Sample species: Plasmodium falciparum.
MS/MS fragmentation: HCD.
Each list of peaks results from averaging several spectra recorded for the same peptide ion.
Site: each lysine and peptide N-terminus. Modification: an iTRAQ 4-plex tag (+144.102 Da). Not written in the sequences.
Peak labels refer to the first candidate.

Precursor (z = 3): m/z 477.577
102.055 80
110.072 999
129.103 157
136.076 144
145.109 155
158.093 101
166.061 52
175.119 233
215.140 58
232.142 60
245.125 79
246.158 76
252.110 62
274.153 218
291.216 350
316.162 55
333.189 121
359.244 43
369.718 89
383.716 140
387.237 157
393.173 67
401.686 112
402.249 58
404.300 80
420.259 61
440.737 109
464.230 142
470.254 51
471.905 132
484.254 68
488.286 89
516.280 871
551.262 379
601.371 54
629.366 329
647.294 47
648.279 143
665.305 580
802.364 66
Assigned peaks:
- y1+, 175.119
- y3+, 333.189
- y4+, 464.230
- y5+, 551.262
- y6+, 665.305
- y7+, 802.364
- y7++, 401.686
- b1+, 274.153
- b2+, 387.237
- b3+, 516.280
- b4+, 629.366
- b5++, 383.716
- b6++, 440.737
- b7++, 484.254
- y1-NH3+, 158.093
- y2-NH3+, 245.125
- y3-NH3+, 316.162
- y6-H2O+, 647.294
- y6-NH3+, 648.279
- y7-NH3++, 393.173
- a1+, 246.158
- a2+, 359.244
- a3+, 488.286
- a4+, 601.371
- precursor-NH3+++, 471.905
- internal HN, 252.110
- immonium E, 102.055
- immonium H, 110.072
- whole tag, 145.109
Interpretation: EIEIHNSMASR [0.99]
Formula: C56[13C]3H99N18[15N]O20S; Cleavages seen: 9 of 10